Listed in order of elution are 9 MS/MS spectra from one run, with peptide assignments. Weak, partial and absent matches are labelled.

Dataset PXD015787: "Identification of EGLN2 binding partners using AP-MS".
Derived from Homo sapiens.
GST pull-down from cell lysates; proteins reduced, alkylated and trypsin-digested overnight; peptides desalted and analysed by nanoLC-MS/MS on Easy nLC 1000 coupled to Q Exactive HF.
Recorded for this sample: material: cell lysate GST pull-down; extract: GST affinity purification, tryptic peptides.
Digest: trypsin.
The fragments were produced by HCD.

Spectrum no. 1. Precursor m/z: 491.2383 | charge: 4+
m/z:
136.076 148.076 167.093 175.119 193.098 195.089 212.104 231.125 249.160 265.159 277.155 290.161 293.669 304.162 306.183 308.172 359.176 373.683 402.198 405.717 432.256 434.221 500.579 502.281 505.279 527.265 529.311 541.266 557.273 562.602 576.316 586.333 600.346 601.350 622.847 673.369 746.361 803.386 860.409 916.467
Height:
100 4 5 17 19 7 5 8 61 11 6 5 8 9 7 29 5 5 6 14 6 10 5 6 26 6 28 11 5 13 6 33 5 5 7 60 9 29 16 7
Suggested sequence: YIADK[Carbamidomethyl]HNM[Oxidation]LGGC[Carbamidomethyl]PKER (very low, 25%) / YIADKH[Carbamidomethyl]NM[Oxidation]LGGC[Carbamidomethyl]PKER (very low, 20%) / [Carbamidomethyl]-YIADKHNM[Oxidation]LGGC[Carbamidomethyl]PKER (very low, 10%) / YIAD[Carbamidomethyl]KHNM[Oxidation]LGGC[Carbamidomethyl]PKER (very low, 10%) / none of these (very low, 35%)
Measured neutral mass: 1960.924 Da
Interpreted peaks under the best match:
y1+: 175.12
y2+: 304.16
y3+: 432.26
y4+: 529.31
y4++: 265.16
y6+: 746.36
y6++: 373.68
y7+: 803.39
y7++: 402.20
y8+: 916.47
y12+++: 500.58
y14+++: 562.60
b2+: 277.16
a2+: 249.16
imm Y: 136.08

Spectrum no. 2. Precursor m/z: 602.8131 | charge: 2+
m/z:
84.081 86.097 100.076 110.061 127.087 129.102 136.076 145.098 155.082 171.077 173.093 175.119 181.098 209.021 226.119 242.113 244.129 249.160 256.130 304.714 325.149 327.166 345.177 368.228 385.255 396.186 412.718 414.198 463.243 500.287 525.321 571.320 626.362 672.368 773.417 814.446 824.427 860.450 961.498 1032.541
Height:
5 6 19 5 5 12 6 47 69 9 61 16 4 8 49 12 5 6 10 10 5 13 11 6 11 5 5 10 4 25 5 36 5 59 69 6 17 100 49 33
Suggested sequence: ATATSTTAS[Formyl]PLR (fairly high, 90%)
Modifications: formylation on S9
Share of listed intensity explained: 80%
Backbone bonds with an ion: 9 of 11
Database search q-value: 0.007
Protein match: Prolyl hydroxylase EGLN2 (EGLN2, Q96KS0)
Protein positions: 66-77
Measured neutral mass: 1203.612 Da
Interpreted peaks:
y1+: 175.12
y3+: 385.26
y4+: 500.29
y5+: 571.32
y6+: 672.37
y7+: 773.42
y8+: 860.45
y9+: 961.50
y10+: 1032.54
b2+: 173.09
b3+: 244.13
b4+: 345.18
y3-NH3+: 368.23
b2-H2O+: 155.08
b3-H2O+: 226.12
b4-H2O+: 327.17
b5-H2O+: 414.20
a2+: 145.10
imm L/I: 86.10

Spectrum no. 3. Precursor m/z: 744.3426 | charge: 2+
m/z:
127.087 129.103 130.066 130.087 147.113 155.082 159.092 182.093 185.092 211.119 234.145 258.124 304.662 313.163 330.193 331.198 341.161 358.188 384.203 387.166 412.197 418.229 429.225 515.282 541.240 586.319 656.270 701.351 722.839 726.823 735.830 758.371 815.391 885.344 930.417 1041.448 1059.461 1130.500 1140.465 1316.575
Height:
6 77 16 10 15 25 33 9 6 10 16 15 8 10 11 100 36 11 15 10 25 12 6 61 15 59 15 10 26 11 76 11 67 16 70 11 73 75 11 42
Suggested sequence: [Carbamyl]-KWAEDGGDAPSPSK (fairly high, 90%)
Modifications: carbamylation on the N-terminus
Share of listed intensity explained: 88%
Backbone bonds with an ion: 13 of 13
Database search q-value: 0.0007
Protein match: Prolyl hydroxylase EGLN2 (EGLN2, Q96KS0)
Protein positions: 120-133
Measured neutral mass: 1486.671 Da
Interpreted peaks:
y1+: 147.11
y2+: 234.15
y3+: 331.20
y4+: 418.23
y5+: 515.28
y6+: 586.32
y7+: 701.35
y8+: 758.37
y9+: 815.39
y10+: 930.42
y11+: 1059.46
y12+: 1130.50
y13+: 1316.58
b2+: 358.19
b3+: 429.23
y1-H2O+: 129.10
y1-NH3+: 130.09
y11-H2O+: 1041.45
b2-NH3+: 341.16
b3-NH3+: 412.20
b4-NH3+: 541.24
b5-NH3+: 656.27
b8-NH3+: 885.34
b11-NH3+: 1140.47
a2+: 330.19
precursor-NH3++: 735.83
internal PS: 185.09
internal WA: 258.12
internal WAE: 387.17
imm W: 159.09

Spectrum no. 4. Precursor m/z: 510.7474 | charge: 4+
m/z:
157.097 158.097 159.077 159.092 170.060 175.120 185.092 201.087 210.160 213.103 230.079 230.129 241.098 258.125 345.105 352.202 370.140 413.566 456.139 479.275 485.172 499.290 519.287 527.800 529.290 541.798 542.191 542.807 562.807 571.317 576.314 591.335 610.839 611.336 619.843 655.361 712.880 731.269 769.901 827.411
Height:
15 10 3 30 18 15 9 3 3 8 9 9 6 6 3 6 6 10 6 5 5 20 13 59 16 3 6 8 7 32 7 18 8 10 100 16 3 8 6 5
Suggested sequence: WAEDGGDAPSPSK[Carbamidomethyl]RPWAR (medium, 70%) / none of these (very low, 30%)
Measured neutral mass: 2038.960 Da
Interpreted peaks:
y1+: 175.12
y4+: 529.29
y7++: 479.28
y8++: 527.80
y8+++: 352.20
y9++: 571.32
y10++: 619.84
y10+++: 413.57
y11++: 655.36
y12++: 712.88
y14++: 769.90
y15++: 827.41
b2+: 258.13
b7+: 731.27
y8-NH3++: 519.29
y9-NH3++: 562.81
y10-H2O++: 610.84
y10-NH3++: 611.34
a2+: 230.13
internal PS-CO: 157.10
internal PS: 185.09
internal AE: 201.09
internal DGG: 230.08
internal DGGD: 345.11
imm W: 159.09

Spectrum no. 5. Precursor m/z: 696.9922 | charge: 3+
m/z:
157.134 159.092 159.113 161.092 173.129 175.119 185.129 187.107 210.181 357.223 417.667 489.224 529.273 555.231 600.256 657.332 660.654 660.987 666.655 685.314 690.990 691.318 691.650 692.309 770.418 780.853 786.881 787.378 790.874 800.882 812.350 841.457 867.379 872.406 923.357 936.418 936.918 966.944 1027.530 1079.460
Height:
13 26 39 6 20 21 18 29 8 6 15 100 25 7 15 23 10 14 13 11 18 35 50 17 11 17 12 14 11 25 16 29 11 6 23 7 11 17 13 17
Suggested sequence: SIRGDQIAWVEGHEPGC[Carbamidomethyl]R and a sodium ion in place of a proton (+21.982 Da), position not fixed by the fragments (fairly high, 90%)
Protein match: Prolyl hydroxylase EGLN2 (EGLN2, Q96KS0)
Protein positions: 234-251
Measured neutral mass: 2087.955 Da
Interpreted peaks:
y1+: 175.12
y4+: 489.22
y7+: 812.35
y13++: 780.85
b3+: 357.22
b5+: 529.27
b6+: 657.33
b7+: 770.42
b8+: 841.46
b9+: 1027.53
b14++: 800.88
y5-H2O+: 600.26
y16-NH3++: 936.42
a2+: 173.13
precursor-H2O+++: 690.99
precursor-NH3+++: 691.32
internal IA-CO: 157.13
internal IA: 185.13
imm W: 159.09
precursor-NH3+++ isotope: 691.65
y16-NH3++ isotope: 936.92

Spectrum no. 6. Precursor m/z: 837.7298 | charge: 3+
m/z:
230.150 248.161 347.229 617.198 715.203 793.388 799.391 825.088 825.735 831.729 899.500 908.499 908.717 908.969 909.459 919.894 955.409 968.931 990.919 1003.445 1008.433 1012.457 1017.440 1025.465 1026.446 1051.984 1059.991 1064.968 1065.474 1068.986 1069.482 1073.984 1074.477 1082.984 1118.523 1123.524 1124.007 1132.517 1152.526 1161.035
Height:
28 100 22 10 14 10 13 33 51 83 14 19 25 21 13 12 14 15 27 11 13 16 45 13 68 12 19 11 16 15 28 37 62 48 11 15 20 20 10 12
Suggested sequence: DGFGGQDGGELRPLQSEGAAALVTK and a calcium ion in place of two protons (+37.947 Da), position not fixed by the fragments (very low, 35%) / none of these (medium, 65%)
Measured neutral mass: 2510.168 Da
Interpreted peaks:
y2+: 248.16
y3+: 347.23
y24+++: 799.39
b7+: 715.20
b18++: 919.89
b19++: 955.41
b20++: 990.92
b21++: 1026.45
b22++: 1082.98
b23++: 1132.52
y2-H2O+: 230.15
b21-H2O++: 1017.44
b22-H2O++: 1073.98
b22-NH3++: 1074.48
b23-H2O++: 1123.52
b23-NH3++: 1124.01
precursor-H2O+++: 831.73

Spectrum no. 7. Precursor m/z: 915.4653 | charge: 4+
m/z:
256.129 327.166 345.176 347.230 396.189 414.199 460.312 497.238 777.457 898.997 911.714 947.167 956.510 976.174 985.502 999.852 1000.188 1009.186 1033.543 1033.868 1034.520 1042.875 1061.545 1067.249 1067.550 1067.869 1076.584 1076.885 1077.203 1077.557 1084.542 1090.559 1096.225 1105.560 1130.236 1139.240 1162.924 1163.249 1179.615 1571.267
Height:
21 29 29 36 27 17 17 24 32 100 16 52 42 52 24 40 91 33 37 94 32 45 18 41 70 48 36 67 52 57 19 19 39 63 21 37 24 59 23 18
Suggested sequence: ATATSTTAS[Formyl]PLRDGFGGQDGGELRPLQSEGAAALVTK (very low, 30%) / ATATS[Formyl]TTASPLRDGFGGQDGGELRPLQSEGAAALVTK (very low, 5%) / none of these (medium, 65%)
Measured neutral mass: 3657.832 Da
Interpreted peaks under the best match:
y3+: 347.23
y4+: 460.31
y15++: 777.46
y18++: 899.00
y19++: 956.51
y22++: 1077.56
y24++: 1179.62
y28+++: 947.17
y29+++: 985.50
y30+++: 1009.19
y31+++: 1042.88
y33+++: 1105.56
y34+++: 1139.24
y35+++: 1162.92
b4+: 345.18
b4-H2O+: 327.17
b5-H2O+: 414.20
y35+++ isotope: 1163.25

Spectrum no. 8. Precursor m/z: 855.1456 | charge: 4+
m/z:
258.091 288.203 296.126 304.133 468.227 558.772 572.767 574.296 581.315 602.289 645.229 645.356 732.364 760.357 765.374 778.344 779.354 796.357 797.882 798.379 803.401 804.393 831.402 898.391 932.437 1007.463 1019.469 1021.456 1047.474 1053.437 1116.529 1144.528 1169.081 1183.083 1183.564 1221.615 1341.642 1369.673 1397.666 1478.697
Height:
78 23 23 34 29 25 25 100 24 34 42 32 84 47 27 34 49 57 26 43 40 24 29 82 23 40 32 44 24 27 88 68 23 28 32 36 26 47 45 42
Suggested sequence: M[Oxidation]GVESYLPC[Carbamidomethyl]PLLPSYHC[Carbamidomethyl]PGVPS[Formyl]EASAGSGTPR (very low, 35%) / none of these (medium, 65%)
Measured neutral mass: 3416.553 Da
Interpreted peaks:
y6+: 574.30
y8+: 732.36
y9+: 803.40
y10+: 932.44
y11+: 1047.47
y12+: 1144.53
y12++: 572.77
y15+: 1397.67
y16++: 779.35
y20++: 1021.46
b3+: 304.13
b7+: 796.36
b9+: 1053.44
b7-H2O+: 778.34
internal PC[Carbamidomethyl]: 258.09
internal LPC[Carbamidomethyl]P: 468.23
internal PC[Carbamidomethyl]PLL: 581.32

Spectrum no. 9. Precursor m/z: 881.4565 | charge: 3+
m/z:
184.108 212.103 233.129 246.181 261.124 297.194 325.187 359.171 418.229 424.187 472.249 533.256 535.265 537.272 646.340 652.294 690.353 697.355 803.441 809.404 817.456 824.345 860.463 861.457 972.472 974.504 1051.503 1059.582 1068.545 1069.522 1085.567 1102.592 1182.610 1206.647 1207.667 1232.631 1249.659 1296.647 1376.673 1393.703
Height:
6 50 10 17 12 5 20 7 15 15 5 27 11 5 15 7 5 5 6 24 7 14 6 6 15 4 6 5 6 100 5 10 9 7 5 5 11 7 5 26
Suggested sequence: NKK[Carbamyl]FELGLEFPNLPYYIDGDVK (low, 45%) / NK[Carbamyl]KFELGLEFPNLPYYIDGDVK (very low, 35%) / [Carbamyl]-NKKFELGLEFPNLPYYIDGDVK (very low, 5%)
Protein match: Glutathione S-transferase class-mu 26 kDa isozyme (P08515)
Protein positions: 43-64
Measured neutral mass: 2641.348 Da
Interpreted peaks under the best match:
y2+: 246.18
y4+: 418.23
y5+: 533.26
y6+: 646.34
y7+: 809.40
y8+: 972.47
y9+: 1069.52
y9++: 535.27
y10+: 1182.61
y11+: 1296.65
y12+: 1393.70
y12++: 697.36
b5+: 690.35
b6+: 803.44
b7+: 860.46
b9+: 1102.59
b10+: 1249.66
y9-H2O+: 1051.50
y12-NH3+: 1376.67
b9-NH3+: 1085.57
b10-NH3+: 1232.63
internal PN-CO: 184.11
internal PN: 212.10
internal PY-CO: 233.13
internal PY: 261.12
internal PNL: 325.19
internal FPN: 359.17
internal PYY: 424.19
internal LPYY: 537.27
internal PYYID: 652.29